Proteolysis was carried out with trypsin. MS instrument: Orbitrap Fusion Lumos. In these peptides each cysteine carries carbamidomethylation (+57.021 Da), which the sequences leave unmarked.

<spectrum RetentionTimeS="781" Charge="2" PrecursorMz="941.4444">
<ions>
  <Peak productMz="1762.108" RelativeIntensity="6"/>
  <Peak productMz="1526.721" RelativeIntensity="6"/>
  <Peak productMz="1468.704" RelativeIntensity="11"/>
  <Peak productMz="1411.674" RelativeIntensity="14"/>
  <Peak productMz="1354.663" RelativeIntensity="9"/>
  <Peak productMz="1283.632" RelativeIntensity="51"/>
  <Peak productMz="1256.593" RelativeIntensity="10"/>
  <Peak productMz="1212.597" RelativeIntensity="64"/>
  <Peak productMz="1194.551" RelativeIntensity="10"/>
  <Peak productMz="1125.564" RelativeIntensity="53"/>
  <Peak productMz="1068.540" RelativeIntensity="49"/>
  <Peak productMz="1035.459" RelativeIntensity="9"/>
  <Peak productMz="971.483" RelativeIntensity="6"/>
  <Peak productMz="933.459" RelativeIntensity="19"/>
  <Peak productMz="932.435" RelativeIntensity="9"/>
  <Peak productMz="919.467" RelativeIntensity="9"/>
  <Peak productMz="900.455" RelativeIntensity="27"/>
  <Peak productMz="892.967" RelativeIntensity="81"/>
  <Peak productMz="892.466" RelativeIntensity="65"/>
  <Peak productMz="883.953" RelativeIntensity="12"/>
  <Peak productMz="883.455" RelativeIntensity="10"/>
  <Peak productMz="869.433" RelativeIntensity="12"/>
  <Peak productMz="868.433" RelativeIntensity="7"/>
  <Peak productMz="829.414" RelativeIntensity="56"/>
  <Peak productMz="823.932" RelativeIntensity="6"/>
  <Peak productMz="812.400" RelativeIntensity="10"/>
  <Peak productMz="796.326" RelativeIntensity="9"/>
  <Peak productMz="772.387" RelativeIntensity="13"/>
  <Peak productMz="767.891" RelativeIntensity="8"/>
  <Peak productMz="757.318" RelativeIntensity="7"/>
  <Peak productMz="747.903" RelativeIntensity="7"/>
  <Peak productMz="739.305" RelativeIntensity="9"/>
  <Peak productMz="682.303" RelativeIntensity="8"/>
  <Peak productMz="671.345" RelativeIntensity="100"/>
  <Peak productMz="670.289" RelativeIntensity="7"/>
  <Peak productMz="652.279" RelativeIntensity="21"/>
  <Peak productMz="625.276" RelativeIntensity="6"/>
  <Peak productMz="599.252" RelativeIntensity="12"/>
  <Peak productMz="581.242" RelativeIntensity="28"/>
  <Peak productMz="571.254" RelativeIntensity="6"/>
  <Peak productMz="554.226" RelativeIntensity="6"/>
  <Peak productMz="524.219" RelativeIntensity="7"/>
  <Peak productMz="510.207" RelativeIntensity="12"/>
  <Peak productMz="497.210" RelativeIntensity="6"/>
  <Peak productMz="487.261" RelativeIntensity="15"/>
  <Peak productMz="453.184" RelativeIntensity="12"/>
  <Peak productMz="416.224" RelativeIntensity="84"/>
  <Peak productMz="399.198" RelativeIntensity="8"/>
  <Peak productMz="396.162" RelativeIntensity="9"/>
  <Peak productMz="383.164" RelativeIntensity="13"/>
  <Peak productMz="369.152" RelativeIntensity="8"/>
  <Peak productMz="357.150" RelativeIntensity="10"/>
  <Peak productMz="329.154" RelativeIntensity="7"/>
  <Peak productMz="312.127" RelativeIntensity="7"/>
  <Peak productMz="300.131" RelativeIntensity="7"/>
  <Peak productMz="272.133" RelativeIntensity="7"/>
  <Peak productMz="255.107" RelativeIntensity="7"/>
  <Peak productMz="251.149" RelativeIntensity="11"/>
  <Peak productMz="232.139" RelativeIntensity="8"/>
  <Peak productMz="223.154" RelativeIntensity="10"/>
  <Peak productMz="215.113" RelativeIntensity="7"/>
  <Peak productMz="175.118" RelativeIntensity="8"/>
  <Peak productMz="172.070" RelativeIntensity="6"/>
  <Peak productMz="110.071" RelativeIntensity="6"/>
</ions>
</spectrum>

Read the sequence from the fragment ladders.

The precursor, m/z 941.4444 with charge state 2+, has neutral mass 1880.874 Da.

In the y series, reading runs from the C-terminus and begins at water plus a proton (19.018):
y1 175.118: +156.100 = R
y(n) 416.224: +241.106 = an open gap
y(n) 487.261: +71.037 = A
y(n) 671.345: +184.084 = a gap that may be P + S (this step gives no order)
y(n) 772.387: +101.042 = T
y(n) 829.414: +57.027 = G
y(n) 900.455: +71.041 = A
y(n) 971.483: +71.028 = A
y(n) 1068.540: +97.057 = P
y(n) 1125.564: +57.024 = G
y(n) 1212.597: +87.033 = S
y(n) 1283.632: +71.035 = A
y(n) 1354.663: +71.031 = A
y(n) 1411.674: +57.011 = G
y(n) 1468.704: +57.030 = G
End of the y ladder to MH+: 413.18 = an open gap

From the N-terminus, the b series, with one proton (1.007) as its origin:
b(n) 172.070: +171.063 = a gap that may be G + N (this step gives no order)
b(n) 300.131: +128.061 = a gap that may be Q, or A + G (this step gives no order)
b(n) 357.150: +57.019 = G
b(n) 599.252: +242.102 = a gap that may be N + Q (this step gives no order)
b(n) 670.289: +71.037 = A
b(n) 757.318: +87.029 = S

Given the precursor mass, the b ion at 357.150 and the y ion at 1468.704 break bonds that are 57.03 apart: G

These singly charged ions give only part of the sequence: [171.063][128.061]GGGGAASGPAAGT[184.084]A[241.106]R.

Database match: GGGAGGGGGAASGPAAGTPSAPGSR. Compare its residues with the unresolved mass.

- GGG: calculated 171.064, observed 171.063
- AG: calculated 128.059, observed 128.061
- PS: calculated 184.085, observed 184.084
- PGS: calculated 241.106, observed 241.106
Its calculated mass is 1880.873 Da, and the precursor gives 1880.874.

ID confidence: confident, 99%
Peak assignments:
172.070: b3+
175.118: y1+
272.133: a5+
300.131: b5+
329.154: a6+
357.150: b6+
396.162: b7-H2O+
399.198: y4-NH3+
416.224: y4+
453.184: b8-H2O+
487.261: y5+
510.207: b9-H2O+
571.254: a10+
581.242: b10-H2O+
599.252: b10+
652.279: b11-H2O+
670.289: b11+
671.345: y7+
739.305: b12-H2O+
757.318: b12+
772.387: y8+
796.326: b13-H2O+
812.400: y9-NH3+
829.414: y9+
900.455: y10+
932.435: precursor-H2O++
971.483: y11+
1035.459: b16-H2O+
1068.540: y12+
1125.564: y13+
1212.597: y14+
1283.632: y15+
1354.663: y16+
1411.674: y17+
1468.704: y18+